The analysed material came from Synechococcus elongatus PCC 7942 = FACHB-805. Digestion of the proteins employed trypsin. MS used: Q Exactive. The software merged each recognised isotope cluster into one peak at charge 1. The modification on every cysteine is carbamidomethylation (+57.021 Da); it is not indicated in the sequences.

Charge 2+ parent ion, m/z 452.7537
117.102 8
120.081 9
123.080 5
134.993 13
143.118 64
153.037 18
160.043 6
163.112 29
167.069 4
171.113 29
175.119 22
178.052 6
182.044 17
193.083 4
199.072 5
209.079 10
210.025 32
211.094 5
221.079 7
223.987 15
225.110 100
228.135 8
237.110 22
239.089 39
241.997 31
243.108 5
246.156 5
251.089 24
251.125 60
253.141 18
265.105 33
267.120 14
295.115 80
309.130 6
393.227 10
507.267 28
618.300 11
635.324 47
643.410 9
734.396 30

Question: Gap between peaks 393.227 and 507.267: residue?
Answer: gap=114.040; residue=asparagine (N); residue mass=114.043

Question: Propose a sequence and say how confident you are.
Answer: GLVQNFAR
Estimated probability: 99%

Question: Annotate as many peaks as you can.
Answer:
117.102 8 unassigned
120.081 9 immonium F
123.080 5 unassigned
134.993 13 unassigned
143.118 64 a2
153.037 18 unassigned
160.043 6 unassigned
163.112 29 unassigned
167.069 4 unassigned
171.113 29 b2
175.119 22 y1
178.052 6 unassigned
182.044 17 unassigned
193.083 4 unassigned
199.072 5 unassigned
209.079 10 unassigned
210.025 32 unassigned
211.094 5 unassigned
221.079 7 unassigned
223.987 15 unassigned
225.110 100 unassigned
228.135 8 unassigned
237.110 22 unassigned
239.089 39 unassigned
241.997 31 unassigned
243.108 5 unassigned
246.156 5 y2
251.089 24 unassigned
251.125 60 unassigned
253.141 18 unassigned
265.105 33 unassigned
267.120 14 unassigned
295.115 80 unassigned
309.130 6 unassigned
393.227 10 y3
507.267 28 y4
618.300 11 y5-NH3
635.324 47 y5
643.410 9 unassigned
734.396 30 y6